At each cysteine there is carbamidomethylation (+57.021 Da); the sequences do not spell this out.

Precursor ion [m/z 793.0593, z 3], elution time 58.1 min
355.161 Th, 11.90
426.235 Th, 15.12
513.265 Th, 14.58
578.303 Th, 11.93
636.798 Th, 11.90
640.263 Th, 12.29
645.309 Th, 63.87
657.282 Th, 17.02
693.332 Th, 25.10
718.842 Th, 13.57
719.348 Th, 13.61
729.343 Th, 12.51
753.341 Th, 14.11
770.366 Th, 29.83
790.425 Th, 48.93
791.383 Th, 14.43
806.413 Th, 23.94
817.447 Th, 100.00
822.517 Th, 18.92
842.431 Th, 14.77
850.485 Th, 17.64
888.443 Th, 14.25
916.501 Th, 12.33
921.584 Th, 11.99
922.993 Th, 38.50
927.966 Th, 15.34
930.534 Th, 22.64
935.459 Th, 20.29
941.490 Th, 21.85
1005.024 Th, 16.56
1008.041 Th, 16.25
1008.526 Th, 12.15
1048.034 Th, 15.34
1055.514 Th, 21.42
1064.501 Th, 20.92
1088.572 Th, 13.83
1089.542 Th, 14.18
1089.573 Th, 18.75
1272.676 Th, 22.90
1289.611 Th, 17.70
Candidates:
#1 ISPSLQSEVFPQEELDQFQR | probable
Modified residues: none; Theoretical neutral mass: 2376.1598 Da; Mass error: -1.5 ppm; Backbone bonds with an ion: 8 of 19; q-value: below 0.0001; Neutral mass: 2376.156 Da; Order taken from the database: I1-E8, P11-Q12, Q17-R20
Interpreted peaks: 578.303 is y4; 693.332 is y5; 806.413 is y6; 935.459 is y7; 1064.501 is y8; 1289.611 is y10; 645.309 is y10++; 718.842 is y11++; 842.431 is b8; 941.490 is b9; 1088.572 is b10; 636.798 is y10-NH3++; 355.161 is internal PQE; 426.235 is internal PSLQ; 513.265 is internal PSLQS; 719.348 is y11++ isotope; 1089.573 is b10 isotope

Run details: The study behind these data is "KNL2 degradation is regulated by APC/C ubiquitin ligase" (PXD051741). Biological source: Arabidopsis thaliana. Sample details: extract: IgG bead affinity purification, in-gel tryptic digest. The peptides come from proteins digested with trypsin. Instrument of acquisition: maXis.